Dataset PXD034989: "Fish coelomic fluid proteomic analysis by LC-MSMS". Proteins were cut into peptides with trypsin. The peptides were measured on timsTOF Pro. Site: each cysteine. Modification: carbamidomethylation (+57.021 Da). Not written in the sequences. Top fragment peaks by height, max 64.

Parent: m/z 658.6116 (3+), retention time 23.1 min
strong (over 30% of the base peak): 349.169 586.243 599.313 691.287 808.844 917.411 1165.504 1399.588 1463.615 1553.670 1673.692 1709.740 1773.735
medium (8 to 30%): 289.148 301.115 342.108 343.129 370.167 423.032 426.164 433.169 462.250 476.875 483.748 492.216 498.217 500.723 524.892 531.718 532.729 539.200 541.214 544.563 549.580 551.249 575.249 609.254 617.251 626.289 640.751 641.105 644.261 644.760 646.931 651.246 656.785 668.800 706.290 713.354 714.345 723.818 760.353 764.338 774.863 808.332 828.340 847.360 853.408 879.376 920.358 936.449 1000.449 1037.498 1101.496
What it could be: {"AETGSESFTM(+15.99)GM(+15.99)NHLSDK": "confident, 99%"}
Modified residues: oxidation on M10 and oxidation on M12; Molecular formula: C79H124N22O33S2; Precursor mass error: -0.7 ppm; Neutral mass: 1972.813 Da
Assignments: 349.17 = y3, 462.25 = y4, 599.31 = y5, 713.35 = y6, 917.41 = y8, 532.73 = y9^2, 1165.50 = y10, 656.79 = y11^2, 1399.59 = y12, 808.33 = y14^2, 1773.74 = y16, 853.41 = y8-CH4SO, 1000.45 = y9-CH4SO, 1101.50 = y10-CH4SO, 691.29 = y12-H2O^2, 828.34 = y15-NH3^2, 1709.74 = y16-CH4SO, 644.26 = b7-H2O